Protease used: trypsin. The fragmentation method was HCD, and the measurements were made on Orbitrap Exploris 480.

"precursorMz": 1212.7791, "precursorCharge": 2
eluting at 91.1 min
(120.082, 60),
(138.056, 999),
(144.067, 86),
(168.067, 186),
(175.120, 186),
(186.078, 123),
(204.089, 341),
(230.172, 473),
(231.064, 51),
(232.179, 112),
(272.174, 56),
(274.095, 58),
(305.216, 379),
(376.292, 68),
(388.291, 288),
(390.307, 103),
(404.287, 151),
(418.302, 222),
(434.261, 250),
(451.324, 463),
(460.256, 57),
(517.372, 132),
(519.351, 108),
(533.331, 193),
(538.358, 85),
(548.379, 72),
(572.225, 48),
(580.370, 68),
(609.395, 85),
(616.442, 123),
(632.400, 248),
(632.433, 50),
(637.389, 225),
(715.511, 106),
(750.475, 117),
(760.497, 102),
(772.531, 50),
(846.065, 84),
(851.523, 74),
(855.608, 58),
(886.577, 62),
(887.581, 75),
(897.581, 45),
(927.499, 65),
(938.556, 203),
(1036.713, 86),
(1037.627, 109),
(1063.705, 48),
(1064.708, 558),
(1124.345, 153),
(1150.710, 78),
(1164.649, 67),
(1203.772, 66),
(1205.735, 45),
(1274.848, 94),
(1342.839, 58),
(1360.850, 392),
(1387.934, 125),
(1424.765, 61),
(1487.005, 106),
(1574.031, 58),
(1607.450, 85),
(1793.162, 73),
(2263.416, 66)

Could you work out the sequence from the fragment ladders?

The 2+ precursor ion, m/z 1212.7791, has neutral mass 2423.544 Da.

y series, C-terminal residue first, counted from water plus a proton (19.018):
y1 451.324: +432.306 = K(+304.21)
y2 580.370: +129.046 = E
y3 637.389: +57.019 = G
y4 750.475: +113.086 = L/I
y5 851.523: +101.048 = T
y6 938.556: +87.033 = S
y7 1037.627: +99.071 = V
y8 1150.710: +113.083 = L/I
y10 1360.850: +210.140 = a gap, perhaps L/I + P
y11 1793.162: +432.312 = K(+304.21)
From the final y ion to the full peptide (MH+): 631.39 = unidentified residues

b fragments, read from the N-terminus, starting with one proton (1.007):
b1 434.261: +433.254 = E with the terminal +304.21
b2 533.331: +99.070 = V
b3 632.400: +99.069 = V
b4 1064.708: +432.308 = K(+304.21)
b6 1274.848: +210.140 = a gap, perhaps L/I + P
b7 1387.934: +113.086 = L/I
b8 1487.005: +99.071 = V
b9 1574.031: +87.026 = S

The steps fix [TMTpro]-EVVK[TMTpro][210.140 Da]LVSTLGEK[TMTpro], where a mass stands for residues that they leave open. I and L are not distinguished.

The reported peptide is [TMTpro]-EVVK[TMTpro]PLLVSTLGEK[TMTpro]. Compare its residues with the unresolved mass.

210.140 Da is PL, whose residues add up to 210.137.
The peptide's calculated mass is 2423.518 Da.

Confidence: high, 99%
Fragment assignments: 451.324 = y1, 580.370 = y2, 637.389 = y3, 750.475 = y4, 851.523 = y5, 938.556 = y6, 1037.627 = y7, 1150.710 = y8, 1360.850 = y10, 1793.162 = y11, 434.261 = b1, 533.331 = b2, 632.400 = b3, 1064.708 = b4, 1274.848 = b6, 1387.934 = b7, 1487.005 = b8, 1574.031 = b9, 1342.839 = y10-H2O, 1036.713 = a4, 1203.772 = prec-H2O++, 305.216 = whole tag